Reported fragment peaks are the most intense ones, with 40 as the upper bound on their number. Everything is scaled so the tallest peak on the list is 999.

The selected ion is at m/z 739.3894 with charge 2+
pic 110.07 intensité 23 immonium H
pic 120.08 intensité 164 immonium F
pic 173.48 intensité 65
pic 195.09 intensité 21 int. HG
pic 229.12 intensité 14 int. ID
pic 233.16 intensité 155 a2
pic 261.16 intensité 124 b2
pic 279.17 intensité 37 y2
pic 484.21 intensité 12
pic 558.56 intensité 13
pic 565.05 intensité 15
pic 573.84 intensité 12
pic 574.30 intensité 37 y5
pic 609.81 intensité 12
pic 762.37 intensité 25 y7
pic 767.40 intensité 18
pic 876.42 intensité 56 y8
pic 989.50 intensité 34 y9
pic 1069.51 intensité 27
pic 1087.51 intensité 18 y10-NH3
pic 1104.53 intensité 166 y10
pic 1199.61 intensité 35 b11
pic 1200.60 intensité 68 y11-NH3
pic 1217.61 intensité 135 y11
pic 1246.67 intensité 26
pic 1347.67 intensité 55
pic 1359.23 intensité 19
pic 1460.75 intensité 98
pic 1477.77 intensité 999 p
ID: FLIDLNSTHGTFL (prob. 99%)
Modified residues: none
Elemental formula: C69H104N16O20
Error: +2.0 ppm
Share of listed intensity explained: 85%
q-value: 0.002
Organism: Homo sapiens
Neutral mass: 1476.764 Da

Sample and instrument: Organism: Homo sapiens. Recorded for this sample: run type: fraction series; strain: SK-N-MC expressing HLA-A*02:01; material: cells; health: Ewing sarcoma; treatment: untreated; extract: HLA class I peptides (bb7.2 immunoprecipitation); fraction: 2. Protease digestion: not performed. Acquisition instrument: Orbitrap Fusion.